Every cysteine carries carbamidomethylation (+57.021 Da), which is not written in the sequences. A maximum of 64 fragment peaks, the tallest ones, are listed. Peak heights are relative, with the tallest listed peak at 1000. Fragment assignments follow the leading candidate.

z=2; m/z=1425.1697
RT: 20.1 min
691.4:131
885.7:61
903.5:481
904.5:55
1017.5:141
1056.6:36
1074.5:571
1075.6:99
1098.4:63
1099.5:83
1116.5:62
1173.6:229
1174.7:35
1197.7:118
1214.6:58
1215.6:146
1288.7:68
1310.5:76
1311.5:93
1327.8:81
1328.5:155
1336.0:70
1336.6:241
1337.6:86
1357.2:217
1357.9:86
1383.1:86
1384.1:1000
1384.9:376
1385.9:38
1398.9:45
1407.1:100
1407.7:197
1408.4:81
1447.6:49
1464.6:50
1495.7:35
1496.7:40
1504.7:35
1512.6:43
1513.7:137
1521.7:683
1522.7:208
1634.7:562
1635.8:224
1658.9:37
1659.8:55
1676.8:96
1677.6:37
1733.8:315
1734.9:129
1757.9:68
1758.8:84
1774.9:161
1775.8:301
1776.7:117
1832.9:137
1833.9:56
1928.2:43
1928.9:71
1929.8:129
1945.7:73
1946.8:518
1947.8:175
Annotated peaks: 691.4 y7, 903.5 y9, 904.5 y9 M+1, 1017.5 y10 or b9, 1056.6 y11-H2O, 1074.5 y11, 1075.6 y11 M+1, 1098.4 b10-H2O, 1099.5 b10-NH3, 1116.5 b10, 1173.6 y12, 1174.7 y12 M+1, 1197.7 b11-H2O, 1215.6 b11, 1288.7 y25++, 1310.5 b12-H2O, 1311.5 b12-NH3, 1336.6 y13, 1337.6 y13 M+1, 1447.6 y14-NH3, 1464.6 y14, 1495.7 b14-H2O, 1496.7 b14-NH3, 1504.7 y15-NH3, 1513.7 b14, 1521.7 y15, 1522.7 y15 M+1, 1634.7 y16, 1635.8 y16 M+1, 1658.9 b15-H2O, 1659.8 b15-NH3, 1676.8 b15, 1677.6 b15 M+1, 1733.8 y17, 1734.9 y17 M+1, 1757.9 b16-H2O, 1758.8 b16-NH3, 1775.8 b16, 1776.7 b16 M+1, 1832.9 y18 or b17, 1928.9 b18-H2O, 1946.8 b18, 1947.8 b18 M+1
Rank 1: CISEVQANN[Deamidated]VVLGQYVGNPDGEGEATK (fairly high)
Modifications: deamidation on N9; Calculated monoisotopic mass: 2848.3185 Da; Precursor error: +2.2 ppm; Explained intensity: 69%; Bonds covered: 10 of 26; Protein: Glucose-6-phosphate 1-dehydrogenase (G6PD, P11413); Residues whose order the peaks leave open: C1-I2, S3-V10, G17-N18, P19-D20, G21-K27

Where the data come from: Material from Homo sapiens was analysed. The sample: strain: HEK293T; material: Flag-immunopurified G6PD from cells; genotype: wild-type G6PD; extract: in-gel trypsin digest of G6PD band. The proteins underwent trypsin digestion. Spectra were recorded on LTQ Orbitrap using CID fragmentation. Fragments were measured at unit resolution, so match them within 0.5 m/z.